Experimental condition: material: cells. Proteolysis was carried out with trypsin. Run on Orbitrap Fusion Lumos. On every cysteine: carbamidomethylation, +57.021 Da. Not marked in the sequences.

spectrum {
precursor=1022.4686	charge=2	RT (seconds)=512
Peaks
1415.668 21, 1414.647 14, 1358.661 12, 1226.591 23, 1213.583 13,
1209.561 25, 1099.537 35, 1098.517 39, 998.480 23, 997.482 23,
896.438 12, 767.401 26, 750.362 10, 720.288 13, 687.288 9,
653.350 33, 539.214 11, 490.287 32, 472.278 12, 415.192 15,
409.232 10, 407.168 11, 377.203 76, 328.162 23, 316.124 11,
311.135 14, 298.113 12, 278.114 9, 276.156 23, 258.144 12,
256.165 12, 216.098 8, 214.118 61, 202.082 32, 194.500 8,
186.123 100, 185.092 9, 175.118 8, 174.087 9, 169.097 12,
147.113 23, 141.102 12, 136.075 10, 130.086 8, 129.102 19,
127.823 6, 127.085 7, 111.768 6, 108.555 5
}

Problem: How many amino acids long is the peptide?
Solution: Its length is 18 residues.

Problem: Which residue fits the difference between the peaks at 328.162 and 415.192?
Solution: It works out to 87.030, which fits serine (S) (residue mass 87.032).

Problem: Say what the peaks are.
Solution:
147.113: y1 +K
276.156: y2 +E
377.203: y3 +T
490.287: y4 +L
653.350: y5 +Y
767.401: y6 +N
896.438: y7 +E
997.482: y8 +T
1226.591: y10 +QT
1414.647: y12 +GM
214.118: b2 +NV
328.162: b3 +N
415.192: b4 +S
129.102: y1-H2O
130.086: y1-NH3
258.144: y2-H2O
472.278: y4-H2O
750.362: y6-NH3
1209.561: y10-NH3
311.135: b3-NH3
186.123: a2
174.087: internal NS-CO
202.082: internal NS
216.098: internal NT
278.114: internal NY
298.113: internal NSN-H2O
316.124: internal NSN
136.075: immonium Y
998.480: y8 isotope

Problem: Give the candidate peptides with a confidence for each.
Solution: {"NVNSNTGMQTTENYLTEK": "99%"}

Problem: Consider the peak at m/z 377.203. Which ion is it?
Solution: m/z 377.203 represents y3, namely the last 3 residues (TEK), charge 1+.

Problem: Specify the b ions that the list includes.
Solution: b2, b3 and b4.

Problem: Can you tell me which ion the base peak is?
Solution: m/z 186.123 is labelled a2, which refers to the first 2 residues (NV), charge 1+, minus CO.

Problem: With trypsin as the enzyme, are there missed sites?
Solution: Zero missed sites.